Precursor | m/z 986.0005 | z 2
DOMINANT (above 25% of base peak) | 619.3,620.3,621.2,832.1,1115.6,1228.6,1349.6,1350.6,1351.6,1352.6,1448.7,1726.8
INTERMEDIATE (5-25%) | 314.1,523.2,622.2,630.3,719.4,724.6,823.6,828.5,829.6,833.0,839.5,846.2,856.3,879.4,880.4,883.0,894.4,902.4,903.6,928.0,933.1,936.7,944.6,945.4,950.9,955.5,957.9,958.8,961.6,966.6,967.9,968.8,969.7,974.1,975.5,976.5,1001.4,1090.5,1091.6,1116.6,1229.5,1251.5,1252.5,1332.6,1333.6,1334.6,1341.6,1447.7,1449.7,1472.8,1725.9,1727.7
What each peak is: 902.4 is y8 | 1001.4 is y9 +V | 1115.6 is y10 +N | 1228.6 is y11 +I | 1341.6 is y12 +I | 1472.8 is y13 +M | 630.3 is b6 | 856.3 is b8 +II | 1725.9 is b16 | 839.5 is b8-NH3 | 828.5 is a8 | 1116.6 is y10 isotope | 1229.5 is y11 isotope
Suggested sequence: IGDNVMIINVDNVQEAAR (high)
Modifications: none
Theoretical neutral mass: 1969.9891 Da
Precursor error: -1.4 ppm
Bonds covered: 7 of 17
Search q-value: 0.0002

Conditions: The peptides come from proteins digested with trypsin. The experiment used CID for fragmentation. Expect fragment mass errors of up to 0.5 m/z.